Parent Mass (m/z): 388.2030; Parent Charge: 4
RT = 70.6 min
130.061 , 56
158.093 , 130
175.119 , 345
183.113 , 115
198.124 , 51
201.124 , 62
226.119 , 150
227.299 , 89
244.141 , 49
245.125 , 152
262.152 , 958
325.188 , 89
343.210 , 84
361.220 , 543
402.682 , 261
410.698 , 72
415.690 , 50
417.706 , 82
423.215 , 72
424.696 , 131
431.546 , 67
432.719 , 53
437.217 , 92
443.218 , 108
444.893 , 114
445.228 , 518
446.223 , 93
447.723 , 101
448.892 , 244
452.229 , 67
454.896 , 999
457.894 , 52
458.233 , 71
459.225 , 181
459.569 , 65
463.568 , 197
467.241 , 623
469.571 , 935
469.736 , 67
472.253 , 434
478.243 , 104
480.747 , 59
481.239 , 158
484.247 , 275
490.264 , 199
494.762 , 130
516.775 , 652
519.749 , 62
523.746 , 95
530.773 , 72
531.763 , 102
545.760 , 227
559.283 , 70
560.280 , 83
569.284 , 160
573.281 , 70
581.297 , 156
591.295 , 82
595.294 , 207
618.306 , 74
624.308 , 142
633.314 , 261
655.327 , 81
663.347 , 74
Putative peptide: VPQVSTPTLVEVSR with a calcium ion in place of two protons (+37.947 Da) (unlocalised)
Estimated confidence: low
Competing matches: METKKDVEEVVSR - very low
Different peptides fit this precursor.
Measured neutral mass: 1548.783 Da
Marked peaks for the leading candidate: 175.12 [y1] | 262.15 [y2] | 361.22 [y3] | 469.74 [y8^2] | 325.19 [b3] | 158.09 [y1-NH3] | 244.14 [y2-H2O] | 245.13 [y2-NH3] | 343.21 [y3-H2O]

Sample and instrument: The sample was sourced from Arabidopsis thaliana. The sample: strain: Col-0; material: seedlings, 7-day-old; extract: streptavidin pull-down of biotinylated proteins, on-bead trypsin digest. Proteolysis: trypsin. The measurements used Orbitrap Exploris 480 as the mass spectrometer and HCD for fragmentation.